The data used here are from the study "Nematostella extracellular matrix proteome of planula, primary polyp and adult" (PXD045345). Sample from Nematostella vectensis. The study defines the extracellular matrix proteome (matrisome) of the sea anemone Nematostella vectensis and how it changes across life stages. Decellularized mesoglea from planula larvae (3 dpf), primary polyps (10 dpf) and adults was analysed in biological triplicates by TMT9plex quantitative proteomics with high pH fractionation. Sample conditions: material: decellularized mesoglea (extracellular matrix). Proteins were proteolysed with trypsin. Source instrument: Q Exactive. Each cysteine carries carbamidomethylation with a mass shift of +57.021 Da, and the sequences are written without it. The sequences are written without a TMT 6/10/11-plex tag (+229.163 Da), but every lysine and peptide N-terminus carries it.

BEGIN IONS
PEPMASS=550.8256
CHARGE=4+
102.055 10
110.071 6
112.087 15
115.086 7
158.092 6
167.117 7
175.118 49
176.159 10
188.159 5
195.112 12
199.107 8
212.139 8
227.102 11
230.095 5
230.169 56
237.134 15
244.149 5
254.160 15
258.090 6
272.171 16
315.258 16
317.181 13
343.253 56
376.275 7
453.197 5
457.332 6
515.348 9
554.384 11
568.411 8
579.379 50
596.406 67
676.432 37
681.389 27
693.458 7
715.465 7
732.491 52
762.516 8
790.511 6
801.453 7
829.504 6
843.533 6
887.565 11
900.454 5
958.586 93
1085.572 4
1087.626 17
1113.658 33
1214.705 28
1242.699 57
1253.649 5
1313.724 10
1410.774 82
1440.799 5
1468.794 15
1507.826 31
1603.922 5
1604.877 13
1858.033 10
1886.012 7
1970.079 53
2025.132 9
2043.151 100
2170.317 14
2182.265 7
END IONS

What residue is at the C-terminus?
Arginine (R).

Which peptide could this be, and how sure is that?
LPRPPPPEEPESLKR, probability 99%

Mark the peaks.
* 102.06 = imm. E
* 112.09 = imm. R-NH3
* 158.09 = y1-NH3
* 167.12 = PP-CO internal
* 175.12 = y1
* 195.11 = PP internal
* 199.11 = PE-CO internal
* 227.10 = PE internal
* 230.17 = tag ion
* 254.16 = PR internal
* 315.26 = a1
* 343.25 = b1
* 453.20 = PPEE internal
* 515.35 = y2-NH3
* 568.41 = a3
* 579.38 = b3-NH3
* 596.41 = b3
* 676.43 = b4-NH3
* 693.46 = b4
* 715.47 = y4-NH3
* 732.49 = y4
* 762.52 = a5
* 790.51 = b5
* 887.57 = b6
* 958.59 = y6
* 1087.63 = y7
* 1113.66 = b8
* 1214.71 = a9
* 1242.70 = b9
* 1313.72 = y9
* 1410.77 = y10
* 1440.80 = a11
* 1468.79 = b11
* 1507.83 = y11
* 1604.88 = y12
* 1858.03 = y14

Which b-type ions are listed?
b1, b3, b4, b5, b6, b8, b9 and b11.